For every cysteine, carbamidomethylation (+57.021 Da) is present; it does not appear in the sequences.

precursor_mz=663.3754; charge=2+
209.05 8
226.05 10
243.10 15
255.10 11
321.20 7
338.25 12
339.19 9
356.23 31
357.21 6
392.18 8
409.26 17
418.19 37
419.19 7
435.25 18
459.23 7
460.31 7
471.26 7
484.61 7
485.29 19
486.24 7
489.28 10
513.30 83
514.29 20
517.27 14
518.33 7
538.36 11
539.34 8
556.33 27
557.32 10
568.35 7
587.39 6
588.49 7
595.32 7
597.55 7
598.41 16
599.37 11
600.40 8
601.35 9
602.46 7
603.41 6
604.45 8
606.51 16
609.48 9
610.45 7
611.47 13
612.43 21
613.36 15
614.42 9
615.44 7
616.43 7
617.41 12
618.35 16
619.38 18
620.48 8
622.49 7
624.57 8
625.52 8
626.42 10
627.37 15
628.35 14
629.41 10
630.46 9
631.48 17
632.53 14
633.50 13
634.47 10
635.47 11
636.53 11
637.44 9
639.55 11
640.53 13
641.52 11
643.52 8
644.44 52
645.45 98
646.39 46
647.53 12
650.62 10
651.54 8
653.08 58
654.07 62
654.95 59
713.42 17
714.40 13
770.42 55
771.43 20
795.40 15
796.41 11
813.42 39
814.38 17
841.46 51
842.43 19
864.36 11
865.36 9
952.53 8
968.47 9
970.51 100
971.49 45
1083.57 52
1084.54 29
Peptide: NKIEAGTVPLQR
Assignment confidence: confident
Competing matches: none close
Modifications: none; Formula: C57H100N18O18; Bond coverage: 8 of 11; Measured neutral mass: 1324.736 Da
Peaks accounted for:
b2-NH3	226.05
b2	243.10
b3-H2O	338.25
b3	356.23
b4	485.29
b4 isotope	486.24
y4	513.30
y4 isotope	514.29
b5-H2O	538.36
b5	556.33
b5 isotope	557.32
y11(2+)	606.51
y5	612.43
p-H2O(2+)	654.07
y6	713.42
y7	770.42
y7 isotope	771.43
b8-H2O	795.40
b8	813.42
b8 isotope	814.38
y8	841.46
y8 isotope	842.43
y9-H2O	952.53
y9	970.51
y9 isotope	971.49
y10	1083.57
y10 isotope	1084.54

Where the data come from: Peptides were produced with trypsin as the protease. The mass spectrometer was LTQ Orbitrap Velos. Low-resolution MS/MS; allow 0.5 m/z on fragment masses.